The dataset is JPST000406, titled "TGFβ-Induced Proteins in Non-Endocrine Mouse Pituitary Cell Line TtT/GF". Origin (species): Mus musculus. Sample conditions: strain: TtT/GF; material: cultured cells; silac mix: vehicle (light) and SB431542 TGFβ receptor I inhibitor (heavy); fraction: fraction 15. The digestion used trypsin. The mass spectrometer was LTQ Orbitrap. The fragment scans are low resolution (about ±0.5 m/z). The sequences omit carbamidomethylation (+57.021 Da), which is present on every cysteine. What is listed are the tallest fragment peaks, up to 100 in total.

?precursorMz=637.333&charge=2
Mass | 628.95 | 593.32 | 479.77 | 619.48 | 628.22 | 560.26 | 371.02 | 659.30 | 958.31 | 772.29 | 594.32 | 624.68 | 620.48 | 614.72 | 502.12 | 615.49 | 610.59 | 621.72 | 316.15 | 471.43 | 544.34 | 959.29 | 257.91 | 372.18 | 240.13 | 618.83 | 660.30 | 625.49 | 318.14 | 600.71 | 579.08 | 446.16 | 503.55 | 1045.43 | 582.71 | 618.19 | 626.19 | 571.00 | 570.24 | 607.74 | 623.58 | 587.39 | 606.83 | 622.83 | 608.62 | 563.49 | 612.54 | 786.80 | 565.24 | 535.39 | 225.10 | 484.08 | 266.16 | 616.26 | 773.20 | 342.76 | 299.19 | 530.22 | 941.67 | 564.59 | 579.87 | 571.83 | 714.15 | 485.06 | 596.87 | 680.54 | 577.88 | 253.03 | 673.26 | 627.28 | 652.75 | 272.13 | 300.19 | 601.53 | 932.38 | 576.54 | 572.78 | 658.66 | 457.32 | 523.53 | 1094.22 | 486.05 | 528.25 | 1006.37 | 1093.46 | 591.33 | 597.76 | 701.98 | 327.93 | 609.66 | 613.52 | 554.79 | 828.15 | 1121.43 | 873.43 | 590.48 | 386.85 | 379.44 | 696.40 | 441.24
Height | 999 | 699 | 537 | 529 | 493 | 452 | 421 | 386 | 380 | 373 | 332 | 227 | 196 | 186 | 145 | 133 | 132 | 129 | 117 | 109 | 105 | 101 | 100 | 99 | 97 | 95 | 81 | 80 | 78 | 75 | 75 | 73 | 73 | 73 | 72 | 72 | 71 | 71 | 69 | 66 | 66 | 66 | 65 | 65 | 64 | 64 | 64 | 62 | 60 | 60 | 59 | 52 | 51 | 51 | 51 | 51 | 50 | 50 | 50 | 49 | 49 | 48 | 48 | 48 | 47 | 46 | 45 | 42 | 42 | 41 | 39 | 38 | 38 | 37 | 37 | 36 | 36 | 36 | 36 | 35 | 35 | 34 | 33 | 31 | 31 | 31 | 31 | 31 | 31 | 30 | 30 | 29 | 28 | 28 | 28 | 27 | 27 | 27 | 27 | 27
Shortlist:
- WEWLVNQHR(+6) (0.99)
Modifications: a heavy SILAC label on R9
Calculated monoisotopic mass: 1272.6459 Da
Cleavages seen: 8 of 8
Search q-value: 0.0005
Order not fixed by the main ion series: none
Fragment ions: 479.77 y7++, 628.22 prec-H2O++, 560.26 y4, 659.30 y5, 958.31 y7, 772.29 y6, 502.12 b3, 316.15 b2, 544.34 y8++, 959.29 y7 isotope, 660.30 y5 isotope, 318.14 y2, 446.16 y3, 484.08 b3-H2O, 773.20 y6 isotope, 1093.46 b8, 696.40 b5-H2O